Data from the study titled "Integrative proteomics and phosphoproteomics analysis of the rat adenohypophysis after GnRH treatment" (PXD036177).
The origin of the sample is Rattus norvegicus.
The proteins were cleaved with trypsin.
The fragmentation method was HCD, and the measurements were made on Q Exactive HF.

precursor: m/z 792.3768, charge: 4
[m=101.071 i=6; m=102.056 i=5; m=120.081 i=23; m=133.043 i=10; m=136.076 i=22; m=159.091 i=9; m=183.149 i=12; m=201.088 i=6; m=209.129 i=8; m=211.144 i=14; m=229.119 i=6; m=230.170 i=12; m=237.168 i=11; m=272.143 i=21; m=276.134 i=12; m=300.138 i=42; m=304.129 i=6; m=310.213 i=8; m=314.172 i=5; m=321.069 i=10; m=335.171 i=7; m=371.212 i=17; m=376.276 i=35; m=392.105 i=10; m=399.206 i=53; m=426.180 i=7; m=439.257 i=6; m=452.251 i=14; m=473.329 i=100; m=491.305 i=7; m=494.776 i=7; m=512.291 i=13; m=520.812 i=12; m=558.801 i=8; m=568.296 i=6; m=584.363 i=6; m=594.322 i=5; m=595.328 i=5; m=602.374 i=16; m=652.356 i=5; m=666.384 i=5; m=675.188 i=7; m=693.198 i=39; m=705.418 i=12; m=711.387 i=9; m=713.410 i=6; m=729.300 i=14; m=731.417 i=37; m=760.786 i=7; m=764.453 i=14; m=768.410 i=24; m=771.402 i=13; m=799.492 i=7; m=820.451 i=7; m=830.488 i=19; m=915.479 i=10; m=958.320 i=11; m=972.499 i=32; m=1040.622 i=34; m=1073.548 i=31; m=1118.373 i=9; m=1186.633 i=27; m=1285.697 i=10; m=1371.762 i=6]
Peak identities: 376.276 -> y(1) +K[TMT6plex] | 473.329 -> y(2) +P | 237.168 -> y(2)(2+) | 602.374 -> y(3) +E | 731.417 -> y(4) +E | 830.488 -> y(5) +V | 1040.622 -> y(7) +PL | 520.812 -> y(7)(2+) | 321.069 -> b(2) +C[Carbamidomethyl]C[Carbamidomethyl] | 392.105 -> b(3) +A | 693.198 -> b(6) +EGD | 1118.373 -> b(10) | 584.363 -> y(3)-18 | 713.410 -> y(4)-18 | 675.188 -> b(6)-18 | 133.043 -> a(1) | 183.149 -> int. PL-28 | 201.088 -> int. AE | 211.144 -> int. PL | 229.119 -> int. VE | 276.134 -> int. FQ | 310.213 -> int. PLV | 314.172 -> int. LAE | 426.180 -> int. PPAC[Carbamidomethyl] | 439.257 -> int. PLVE | 568.296 -> int. PLVEE | 101.071 -> imm. Q | 102.056 -> imm. E | 120.081 -> imm. F | 136.076 -> imm. Y | 230.170 -> whole tag
Peptide call: C[Carbamidomethyl]C[Carbamidomethyl]AEGDPPAC[Carbamidomethyl]YGTVLAEFQPLVEEPK[TMT6plex]
Certainty: probable
Modified residues: carbamidomethylation on C1, carbamidomethylation on C2, carbamidomethylation on C10 and a TMT 6/10/11-plex tag on K26 | Calculated monoisotopic mass: 3165.4660 Da | Error: +3.8 ppm | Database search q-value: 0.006 | Protein match: Albumin (Alb, P02770) | Protein positions: 384-409 | Species: Rattus norvegicus